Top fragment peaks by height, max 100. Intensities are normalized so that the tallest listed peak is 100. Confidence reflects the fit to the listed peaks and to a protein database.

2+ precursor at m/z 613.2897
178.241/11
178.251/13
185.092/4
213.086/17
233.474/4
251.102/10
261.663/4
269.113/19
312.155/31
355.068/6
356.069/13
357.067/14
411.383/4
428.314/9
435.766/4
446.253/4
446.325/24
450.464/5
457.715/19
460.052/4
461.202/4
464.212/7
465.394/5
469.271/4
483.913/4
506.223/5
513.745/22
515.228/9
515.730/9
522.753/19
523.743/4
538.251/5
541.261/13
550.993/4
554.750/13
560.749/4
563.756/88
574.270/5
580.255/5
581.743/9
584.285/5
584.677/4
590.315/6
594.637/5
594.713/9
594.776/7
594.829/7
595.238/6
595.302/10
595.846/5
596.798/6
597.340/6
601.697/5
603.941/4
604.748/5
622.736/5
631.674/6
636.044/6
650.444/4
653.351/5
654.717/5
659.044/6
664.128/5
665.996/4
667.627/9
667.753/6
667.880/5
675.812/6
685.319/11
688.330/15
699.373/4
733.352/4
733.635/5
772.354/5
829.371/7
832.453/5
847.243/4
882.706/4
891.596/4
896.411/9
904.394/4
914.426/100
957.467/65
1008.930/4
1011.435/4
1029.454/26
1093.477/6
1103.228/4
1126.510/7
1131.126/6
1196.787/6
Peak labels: {"y2": 269.113, "y5": 541.261, "y6": 688.330, "y8": 914.426, "y8++": 457.715, "y9": 1029.454, "y9++": 515.228, "y10": 1126.510, "y10++": 563.756, "b3": 312.155, "b5": 538.251, "b6": 685.319, "b7": 772.354, "b8": 829.371, "b9": 957.467, "b10++": 522.753, "y2-H2O": 251.102, "y8-H2O": 896.411, "y9-H2O": 1011.435, "y9-H2O++": 506.223, "y10-H2O++": 554.750, "b10-H2O++": 513.745, "internal-PD-CO": 185.092, "internal-PD": 213.086, "internal-PEFS": 461.202, "y9++ isotope": 515.730}
Proposed peptide: VPDPEFSGKSY (high)
Calculated monoisotopic mass: 1224.5663 Da
Intensity explained: 58%
Cleavages seen: 9 of 10
Protein: Sortilin-related receptor (SORL1, Q92673)
Protein positions: 700-710
Neutral mass: 1224.565 Da
Order not shown by the fragments: P4-E5

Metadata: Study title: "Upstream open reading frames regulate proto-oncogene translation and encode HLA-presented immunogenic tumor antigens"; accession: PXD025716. Sampled organism(s): Homo sapiens. Sample conditions: material: CD34-enriched hematopoietic progenitor cells from mobilized blood; clinical group: benign (no hematological malignancy); extract: HLA class I peptides (W6/32 immunoaffinity); method: nano-LC-MS/MS, Orbitrap Fusion Lumos, CID, positive. No protease was used to prepare these peptides. The spectra were recorded with CID fragmentation.